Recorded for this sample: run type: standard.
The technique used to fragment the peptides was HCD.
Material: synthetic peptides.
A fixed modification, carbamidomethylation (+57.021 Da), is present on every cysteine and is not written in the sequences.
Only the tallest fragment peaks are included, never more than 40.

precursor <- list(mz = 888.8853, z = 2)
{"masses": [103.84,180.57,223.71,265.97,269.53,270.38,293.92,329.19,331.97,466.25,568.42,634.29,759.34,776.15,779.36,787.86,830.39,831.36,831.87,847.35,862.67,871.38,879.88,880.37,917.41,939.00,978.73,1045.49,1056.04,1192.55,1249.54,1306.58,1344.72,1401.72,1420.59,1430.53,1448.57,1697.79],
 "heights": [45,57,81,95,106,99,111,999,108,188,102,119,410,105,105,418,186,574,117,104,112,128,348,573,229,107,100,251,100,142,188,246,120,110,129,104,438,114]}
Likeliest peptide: DSGPNGGFQSGGSYHPGR (high)
Modified residues: none | Precursor error: -2.9 ppm
Fragment assignments: 329.19 (y_3 +PGR); 466.25 (y_4 +H); 830.39 (y_8); 917.41 (y_9 +S); 1045.49 (y_10 +Q); 1192.55 (y_11 +F); 1249.54 (y_12 +G); 1306.58 (y_13 +G); 759.34 (y_15^2 +PN); 787.86 (y_16^2 +G); 831.36 (y_17^2 +S); 1448.57 (b_15); 879.88 (precursor-H2O^2); 880.37 (precursor-NH3^2)